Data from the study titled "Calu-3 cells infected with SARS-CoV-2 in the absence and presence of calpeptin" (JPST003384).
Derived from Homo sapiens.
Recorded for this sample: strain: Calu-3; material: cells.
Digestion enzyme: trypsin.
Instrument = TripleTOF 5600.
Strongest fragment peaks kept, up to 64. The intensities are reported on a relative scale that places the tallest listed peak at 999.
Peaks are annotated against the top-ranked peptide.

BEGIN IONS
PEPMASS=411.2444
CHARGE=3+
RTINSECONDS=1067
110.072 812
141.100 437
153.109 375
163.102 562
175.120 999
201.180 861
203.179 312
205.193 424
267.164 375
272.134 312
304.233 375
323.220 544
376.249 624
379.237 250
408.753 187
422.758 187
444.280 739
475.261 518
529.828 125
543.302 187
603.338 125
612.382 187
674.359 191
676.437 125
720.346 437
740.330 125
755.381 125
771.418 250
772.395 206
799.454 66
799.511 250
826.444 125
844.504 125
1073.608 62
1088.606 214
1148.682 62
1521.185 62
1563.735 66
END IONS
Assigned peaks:
y1	175.12
y4	475.26
y6	674.36
y7	771.42
b4^2	379.24
b5	844.50
b5^2	422.76
y2-NH3	272.13
b3-NH3	612.38
Rank 1: (+304.21)-RPAQSVNR - 0.99
Mods: an iTRAQ 8-plex tag on the N-terminus; Formula: C44[13C]7H90N19[15N]O15; Theoretical neutral mass: 1230.7100 Da; Precursor error: +1.1 ppm; Share of listed intensity explained: 25%; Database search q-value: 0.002; Neutral mass: 1230.711 Da